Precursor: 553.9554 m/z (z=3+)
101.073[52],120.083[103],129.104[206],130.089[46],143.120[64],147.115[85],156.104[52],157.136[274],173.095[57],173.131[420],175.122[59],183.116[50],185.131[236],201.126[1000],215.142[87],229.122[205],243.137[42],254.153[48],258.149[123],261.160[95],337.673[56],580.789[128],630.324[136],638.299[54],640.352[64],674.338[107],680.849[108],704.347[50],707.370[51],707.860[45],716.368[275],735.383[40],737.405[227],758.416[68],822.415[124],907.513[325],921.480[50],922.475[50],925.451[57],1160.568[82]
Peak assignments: y1 147.115, y2 261.160, y10 1160.568, y10^2+ 580.789, y11^2+ 630.324, y12^2+ 680.849, y13^2+ 716.368, b2 229.122, y1-H2O 129.104, y1-NH3 130.089, y13-H2O^2+ 707.370, y13-NH3^2+ 707.860, a2 201.126, internal TVG 258.149
Top hit: DIATVGEIARDEENK, 90%
PTMs: none | Chemical formula: C68H114N20O28 | Precursor error: +20.0 ppm | Explained intensity: 48% | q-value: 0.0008 | From protein: Acetaldehyde dehydrogenase (BTBSAS_20015, A0A1D2LUF8) | Residues: 84-98 | Organism: Brochothrix thermosphacta | Order not fixed by the main ion series: D1-I2, G6-E13

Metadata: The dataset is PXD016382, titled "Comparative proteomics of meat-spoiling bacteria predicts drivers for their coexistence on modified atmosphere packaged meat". Recorded for this sample: material: bacterial cells; medium: meat simulation medium; time: exponential growth phase. Peptides were produced with trypsin as the protease. The measurements used Q Exactive HF-X as the mass spectrometer and HCD for fragmentation.